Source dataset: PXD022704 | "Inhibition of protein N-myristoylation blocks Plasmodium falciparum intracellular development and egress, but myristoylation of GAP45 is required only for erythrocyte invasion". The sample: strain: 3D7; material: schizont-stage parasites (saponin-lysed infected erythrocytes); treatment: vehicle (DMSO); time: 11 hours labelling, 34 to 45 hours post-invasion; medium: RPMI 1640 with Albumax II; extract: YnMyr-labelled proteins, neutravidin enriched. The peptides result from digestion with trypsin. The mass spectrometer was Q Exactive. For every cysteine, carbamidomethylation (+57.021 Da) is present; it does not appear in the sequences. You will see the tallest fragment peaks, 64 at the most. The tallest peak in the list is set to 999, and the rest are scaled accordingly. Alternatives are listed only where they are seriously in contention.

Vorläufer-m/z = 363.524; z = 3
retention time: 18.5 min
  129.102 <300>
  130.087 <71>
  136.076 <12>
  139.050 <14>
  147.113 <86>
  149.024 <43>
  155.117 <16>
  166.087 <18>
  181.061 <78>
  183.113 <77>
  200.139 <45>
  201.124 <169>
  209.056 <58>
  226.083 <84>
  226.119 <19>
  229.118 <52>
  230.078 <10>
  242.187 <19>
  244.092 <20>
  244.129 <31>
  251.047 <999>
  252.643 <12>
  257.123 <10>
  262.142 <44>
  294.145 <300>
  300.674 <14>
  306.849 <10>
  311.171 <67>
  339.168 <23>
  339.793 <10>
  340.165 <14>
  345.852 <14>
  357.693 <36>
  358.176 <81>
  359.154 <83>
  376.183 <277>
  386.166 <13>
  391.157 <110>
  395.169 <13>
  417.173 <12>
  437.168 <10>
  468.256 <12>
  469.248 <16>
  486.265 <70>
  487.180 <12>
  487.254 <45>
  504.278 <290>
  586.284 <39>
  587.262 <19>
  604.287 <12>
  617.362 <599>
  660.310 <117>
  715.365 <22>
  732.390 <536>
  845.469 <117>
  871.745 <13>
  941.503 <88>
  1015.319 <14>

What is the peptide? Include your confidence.
ENIDLKNDK
Est. probability: 99%

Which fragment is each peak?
{"y1": 147.113, "y2": 262.142, "y3": 376.183, "y4": 504.278, "y4²⁺": 252.643, "y5": 617.362, "y6": 732.390, "y7": 845.469, "b2": 244.092, "y1-H2O": 129.102, "y1-NH3": 130.087, "y2-H2O": 244.129, "y3-H2O": 358.176, "y3-NH3": 359.154, "y4-H2O": 486.265, "y4-NH3": 487.254, "y5-NH3²⁺": 300.674, "y6-NH3": 715.365, "y6-H2O²⁺": 357.693, "y8-H2O": 941.503, "b2-H2O": 226.083, "b3-H2O": 339.168, "internal ID-CO": 201.124, "internal ID": 229.118, "internal ND": 230.078, "internal LK": 242.187}

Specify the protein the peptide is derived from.
Heat shock protein 70 (PF3D7_1134000, Q8II24), residues 282 to 290.

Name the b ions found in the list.
b2.

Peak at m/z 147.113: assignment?
At m/z 147.113 the ion is y1, which denotes the last residue (K), charge 1+.

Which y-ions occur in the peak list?
y1, y2, y3, y4, y5, y6 and y7.